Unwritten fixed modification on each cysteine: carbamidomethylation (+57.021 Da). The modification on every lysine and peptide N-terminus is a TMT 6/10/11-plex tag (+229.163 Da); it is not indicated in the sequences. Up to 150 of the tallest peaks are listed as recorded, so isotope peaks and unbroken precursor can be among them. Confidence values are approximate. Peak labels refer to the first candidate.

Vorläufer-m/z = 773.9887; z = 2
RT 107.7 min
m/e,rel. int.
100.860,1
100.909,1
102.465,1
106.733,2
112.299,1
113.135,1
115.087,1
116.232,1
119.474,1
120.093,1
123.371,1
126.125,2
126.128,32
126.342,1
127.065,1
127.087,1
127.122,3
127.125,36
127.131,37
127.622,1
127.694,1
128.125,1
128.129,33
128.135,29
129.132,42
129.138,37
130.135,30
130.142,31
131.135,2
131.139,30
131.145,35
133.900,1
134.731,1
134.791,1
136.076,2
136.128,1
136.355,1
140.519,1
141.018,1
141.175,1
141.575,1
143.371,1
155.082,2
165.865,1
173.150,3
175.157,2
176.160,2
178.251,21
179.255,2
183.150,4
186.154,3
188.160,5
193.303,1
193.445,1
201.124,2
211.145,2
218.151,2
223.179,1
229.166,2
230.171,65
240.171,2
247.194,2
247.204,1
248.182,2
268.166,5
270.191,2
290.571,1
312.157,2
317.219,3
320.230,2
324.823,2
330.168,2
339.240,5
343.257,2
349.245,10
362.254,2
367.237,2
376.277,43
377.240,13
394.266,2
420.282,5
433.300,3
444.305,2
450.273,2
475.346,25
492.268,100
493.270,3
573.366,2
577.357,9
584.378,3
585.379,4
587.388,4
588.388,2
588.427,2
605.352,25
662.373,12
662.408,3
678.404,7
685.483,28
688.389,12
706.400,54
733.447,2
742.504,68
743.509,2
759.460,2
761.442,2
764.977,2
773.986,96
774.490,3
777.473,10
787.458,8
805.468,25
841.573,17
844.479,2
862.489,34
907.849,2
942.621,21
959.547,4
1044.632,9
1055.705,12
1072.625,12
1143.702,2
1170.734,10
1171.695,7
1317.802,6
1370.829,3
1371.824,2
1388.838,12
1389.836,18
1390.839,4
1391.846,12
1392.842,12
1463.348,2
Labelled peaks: 376.277: y1 | 475.346: y2 | 588.427: y3 | 685.483: y4 | 742.504: y5 | 841.573: y6 | 942.621: y7 | 1055.705: y8 | 1170.734: y9 | 377.240: b1 | 492.268: b2 | 605.352: b3 | 706.400: b4 | 805.468: b5 | 862.489: b6 | 959.547: b7 | 1072.625: b8 | 1171.695: b9 | 688.389: b4-H2O | 787.458: b5-H2O | 844.479: b6-H2O | 349.245: a1 | 577.357: a3 | 678.404: a4 | 777.473: a5 | 1044.632: a8 | 1143.702: a9 | 764.977: p-H2O^2+ | 773.986: p^2+ | 127.087: internal-GP-CO | 155.082: internal-GP | 183.150: internal-PI-CO | 201.124: internal-TV | 211.145: internal-PI | 268.166: internal-GPI | 312.157: internal-DIT-H2O | 330.168: internal-DIT | 367.237: internal-VGPI | 230.171: intact tag | 126.125: reporter | 126.128: reporter | 127.122: reporter | 127.125: reporter | 127.131: reporter | 128.125: reporter | 128.129: reporter | 128.135: reporter | 129.132: reporter | 129.138: reporter | 130.135: reporter | 130.142: reporter | 131.135: reporter | 131.139: reporter | 131.145: reporter | 493.270: b2 M+1 | 743.509: y5 M+1 | 774.490: p^2+ M+1
What it could be:
1) FDITVGPIVK, probability 0.99
Calculated monoisotopic mass: 1545.9536 Da; Matched intensity: 84%; Cleavages seen: 9 of 9; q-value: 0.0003; Source protein: FAD:protein FMN transferase (Dhaf_1504, B8FP31); Location: 128-137; Observed mass: 1545.963 Da; Residues whose order the peaks leave open: none

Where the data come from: Taxonomy: Desulfitobacterium hafniense DCB-2. Recorded for this sample: strain: DCB-2; material: cells; extract: OFF-Gel peptide fraction; fraction: 03. For digestion, trypsin was used. The instrument was Orbitrap Fusion Lumos, and the fragmentation method was HCD.